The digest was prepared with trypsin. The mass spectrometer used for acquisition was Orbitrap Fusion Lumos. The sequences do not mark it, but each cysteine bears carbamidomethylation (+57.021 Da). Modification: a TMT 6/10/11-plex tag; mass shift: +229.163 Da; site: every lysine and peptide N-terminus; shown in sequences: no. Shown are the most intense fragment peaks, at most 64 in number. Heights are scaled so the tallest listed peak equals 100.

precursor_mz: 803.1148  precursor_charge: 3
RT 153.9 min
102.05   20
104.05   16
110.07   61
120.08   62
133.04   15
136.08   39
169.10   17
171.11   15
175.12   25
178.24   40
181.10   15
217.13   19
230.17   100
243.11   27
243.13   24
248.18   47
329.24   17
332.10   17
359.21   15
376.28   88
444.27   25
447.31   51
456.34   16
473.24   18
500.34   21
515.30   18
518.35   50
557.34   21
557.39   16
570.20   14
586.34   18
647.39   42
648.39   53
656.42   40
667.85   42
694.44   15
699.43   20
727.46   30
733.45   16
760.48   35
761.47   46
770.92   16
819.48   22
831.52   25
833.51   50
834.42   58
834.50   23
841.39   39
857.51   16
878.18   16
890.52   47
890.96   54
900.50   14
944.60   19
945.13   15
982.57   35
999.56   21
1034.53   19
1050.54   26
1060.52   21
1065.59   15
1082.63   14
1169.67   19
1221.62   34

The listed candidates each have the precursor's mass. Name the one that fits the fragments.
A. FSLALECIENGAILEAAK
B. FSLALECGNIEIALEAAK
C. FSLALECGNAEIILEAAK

B

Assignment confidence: firm
Marked peaks:
  376.28 y1+
  447.31 y2+
  518.35 y3+
  647.39 y4+
  760.48 y5+
  831.52 y6+
  944.60 y7+
  648.39 b4+
  761.47 b5+
  890.52 b6+
  1050.54 b7+
  1221.62 b9+
  332.10 int CGN
  102.05 imm(E)
  120.08 imm(F)
  133.04 imm(C(cam))
  230.17 intact tag